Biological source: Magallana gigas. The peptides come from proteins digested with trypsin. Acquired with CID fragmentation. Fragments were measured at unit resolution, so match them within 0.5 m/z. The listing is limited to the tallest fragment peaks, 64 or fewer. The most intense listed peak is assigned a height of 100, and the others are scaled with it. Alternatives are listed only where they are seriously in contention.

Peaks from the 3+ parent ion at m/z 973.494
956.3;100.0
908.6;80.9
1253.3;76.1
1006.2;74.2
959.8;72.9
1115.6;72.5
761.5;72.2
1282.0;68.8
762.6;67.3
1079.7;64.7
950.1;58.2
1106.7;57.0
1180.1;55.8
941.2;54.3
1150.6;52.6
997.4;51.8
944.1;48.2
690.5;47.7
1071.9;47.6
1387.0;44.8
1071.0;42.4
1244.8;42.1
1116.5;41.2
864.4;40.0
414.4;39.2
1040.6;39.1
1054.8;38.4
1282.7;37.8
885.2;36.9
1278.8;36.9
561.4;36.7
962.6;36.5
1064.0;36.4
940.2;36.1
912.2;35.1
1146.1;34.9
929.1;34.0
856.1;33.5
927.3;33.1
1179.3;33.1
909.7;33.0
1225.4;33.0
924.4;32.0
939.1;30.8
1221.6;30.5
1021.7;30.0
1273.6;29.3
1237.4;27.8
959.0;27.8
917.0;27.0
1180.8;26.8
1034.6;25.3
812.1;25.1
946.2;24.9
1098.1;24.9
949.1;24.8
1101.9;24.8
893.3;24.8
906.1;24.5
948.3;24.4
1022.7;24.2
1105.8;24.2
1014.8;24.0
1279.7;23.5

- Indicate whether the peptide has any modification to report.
  None.

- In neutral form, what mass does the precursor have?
  2917.460 Da, where the mass equals 3 times (m/z − 1.00728).

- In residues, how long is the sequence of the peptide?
  Residue count: 26.

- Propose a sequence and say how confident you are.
  * LHISNLDFGVNDSDIQELFAEFGPLK (firm)

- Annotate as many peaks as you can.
  908.6,y8
1253.3,b22++
1006.2,b18++
761.5,y7
1282.0,b23++
1079.7,b19++
1180.1,b21++
1150.6,y10
690.5,y6
1387.0,b25++
414.4,y4
885.2,b16++
1278.8,y11
561.4,y5
1064.0,y19++
912.2,y16++
909.7,y8 iso1
1021.7,y9
812.1,b15-H2O++
1022.7,y9 iso1
1279.7,y11 iso1

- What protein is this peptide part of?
  THO complex subunit 4-A (CGI_10025768, K1QKQ8), residues 116 to 141; the same sequence is also encoded elsewhere (other genes: 1).